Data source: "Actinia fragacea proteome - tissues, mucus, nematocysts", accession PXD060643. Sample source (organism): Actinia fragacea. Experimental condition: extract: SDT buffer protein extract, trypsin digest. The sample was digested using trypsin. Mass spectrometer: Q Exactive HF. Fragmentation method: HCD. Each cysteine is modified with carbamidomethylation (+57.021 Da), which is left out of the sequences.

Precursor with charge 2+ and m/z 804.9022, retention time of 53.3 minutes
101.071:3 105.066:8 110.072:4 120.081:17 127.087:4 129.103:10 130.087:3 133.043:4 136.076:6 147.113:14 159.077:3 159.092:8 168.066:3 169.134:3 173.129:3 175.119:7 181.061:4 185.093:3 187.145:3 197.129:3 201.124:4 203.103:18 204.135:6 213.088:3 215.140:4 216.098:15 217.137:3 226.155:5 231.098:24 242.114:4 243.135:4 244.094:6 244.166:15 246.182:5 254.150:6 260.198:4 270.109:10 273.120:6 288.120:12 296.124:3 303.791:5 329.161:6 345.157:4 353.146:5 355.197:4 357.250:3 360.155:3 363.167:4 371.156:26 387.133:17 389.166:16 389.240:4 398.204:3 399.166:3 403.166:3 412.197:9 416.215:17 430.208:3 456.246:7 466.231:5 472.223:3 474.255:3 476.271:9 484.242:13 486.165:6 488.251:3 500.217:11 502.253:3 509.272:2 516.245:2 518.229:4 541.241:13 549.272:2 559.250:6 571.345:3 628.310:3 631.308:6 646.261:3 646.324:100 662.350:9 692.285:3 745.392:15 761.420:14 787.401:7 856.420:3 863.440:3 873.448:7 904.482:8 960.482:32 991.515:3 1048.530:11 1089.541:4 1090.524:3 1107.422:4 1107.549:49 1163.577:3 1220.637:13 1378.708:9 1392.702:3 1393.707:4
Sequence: TEGTIFSQVPCEIK - 0.99
Molecular formula: C70H113N17O24S | Theoretical neutral mass: 1607.7865 Da | Explained intensity: 62% | Bond coverage: 12 of 13 | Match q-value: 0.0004 | Measured neutral mass: 1607.790 Da
Annotation:
- 101.071: imm. Q
- 120.081: imm. F
- 129.103: y1-18
- 130.087: y1-17
- 133.043: imm. C(cam)
- 147.113: y1
- 159.077: int GT
- 169.134: int VP-28
- 187.145: int TI-28
- 197.129: int VP
- 203.103: a2
- 213.088: b2-18
- 215.140: int TI
- 216.098: int SQ
- 231.098: b2
- 243.135: int EI
- 260.198: y2
- 270.109: b3-18
- 288.120: b3
- 345.157: int FSQ-18
- 363.167: int FSQ
- 371.156: b4-18
- 387.133: int PCE
- 389.166: b4
- 389.240: y3
- 403.166: int CEI
- 474.255: a5
- 484.242: b5-18
- 500.217: int PCEI
- 502.253: b5
- 549.272: y4
- 628.310: y5-18
- 631.308: b6-18
- 646.324: y5
- 745.392: y6
- 856.420: y7-17
- 873.448: y7
- 960.482: y8
- 1089.541: y9-18
- 1090.524: y9-17
- 1107.549: y9
- 1220.637: y10
- 1378.708: y12